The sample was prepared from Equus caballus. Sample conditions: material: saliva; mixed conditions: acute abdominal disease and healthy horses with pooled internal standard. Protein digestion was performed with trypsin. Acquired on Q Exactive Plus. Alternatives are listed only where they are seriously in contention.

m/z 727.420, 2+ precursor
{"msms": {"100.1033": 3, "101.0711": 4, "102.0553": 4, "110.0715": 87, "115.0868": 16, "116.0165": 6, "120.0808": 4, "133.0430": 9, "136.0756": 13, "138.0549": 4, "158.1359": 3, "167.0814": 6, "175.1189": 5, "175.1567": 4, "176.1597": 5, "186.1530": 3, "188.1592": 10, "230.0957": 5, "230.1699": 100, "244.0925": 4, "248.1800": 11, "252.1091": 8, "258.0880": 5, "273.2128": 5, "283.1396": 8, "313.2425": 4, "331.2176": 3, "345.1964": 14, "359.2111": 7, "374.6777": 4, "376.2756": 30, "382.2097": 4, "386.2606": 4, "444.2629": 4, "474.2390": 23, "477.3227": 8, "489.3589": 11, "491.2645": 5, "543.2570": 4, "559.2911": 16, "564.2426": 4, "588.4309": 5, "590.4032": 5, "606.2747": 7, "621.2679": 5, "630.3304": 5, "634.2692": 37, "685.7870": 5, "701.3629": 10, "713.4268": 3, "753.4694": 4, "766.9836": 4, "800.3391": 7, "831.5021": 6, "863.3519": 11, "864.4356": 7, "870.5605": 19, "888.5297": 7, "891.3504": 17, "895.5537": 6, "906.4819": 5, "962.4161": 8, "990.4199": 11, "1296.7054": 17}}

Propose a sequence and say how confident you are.
[TMT6plex]-DVDAAYITK[TMT6plex]
Match confidence: 99%

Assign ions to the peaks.
230.1699 [tag ion], 376.2756 [y1], 559.2911 [b3], 345.1964 [b1], 136.0756 [imm Y], 701.3629 [b5], 477.3227 [y2], 864.4356 [b6], 895.5537 [y6], 630.3304 [b4], 590.4032 [y3], 444.2629 [b2], 753.4694 [y4]

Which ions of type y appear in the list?
y1, y2, y3, y4 and y6.

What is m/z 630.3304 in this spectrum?
Ion: b4. m/z: 630.3304. Corresponds to the first 4 residues (DVDA), charge 1+.

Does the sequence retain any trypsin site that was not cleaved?
None present.